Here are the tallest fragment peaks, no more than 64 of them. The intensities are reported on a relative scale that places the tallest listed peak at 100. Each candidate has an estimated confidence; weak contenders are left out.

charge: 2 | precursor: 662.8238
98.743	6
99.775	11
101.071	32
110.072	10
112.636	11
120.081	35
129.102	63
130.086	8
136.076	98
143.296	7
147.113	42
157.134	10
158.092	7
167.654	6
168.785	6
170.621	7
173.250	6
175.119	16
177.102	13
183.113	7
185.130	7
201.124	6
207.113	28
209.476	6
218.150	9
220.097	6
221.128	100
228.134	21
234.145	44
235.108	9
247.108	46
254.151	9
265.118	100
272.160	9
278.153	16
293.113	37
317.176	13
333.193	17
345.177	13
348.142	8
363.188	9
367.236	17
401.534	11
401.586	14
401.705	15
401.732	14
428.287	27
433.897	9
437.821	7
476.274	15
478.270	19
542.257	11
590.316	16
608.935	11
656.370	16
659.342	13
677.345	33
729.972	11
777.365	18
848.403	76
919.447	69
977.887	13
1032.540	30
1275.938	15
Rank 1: EYLNQSNLESK (prob. 99%)
Chemical formula: C56H89N15O22
Mass error: +1.8 ppm
Backbone bonds with an ion: 8 of 10
Stretches of unproven order: E1-Y2, N4-Q5
Ions assigned:
101.071,Imm-Q
129.102,y1-H2O
130.086,y1-NH3
136.076,Imm-Y
147.113,y1
234.145,y2
265.118,a2
293.113,b2
345.177,y3-H2O
363.188,y3
476.274,y4
590.316,y5
659.342,y6-H2O
677.345,y6
919.447,y8
1032.540,y9

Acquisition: organism=Schistosoma mansoni. Proteolysis was carried out with trypsin.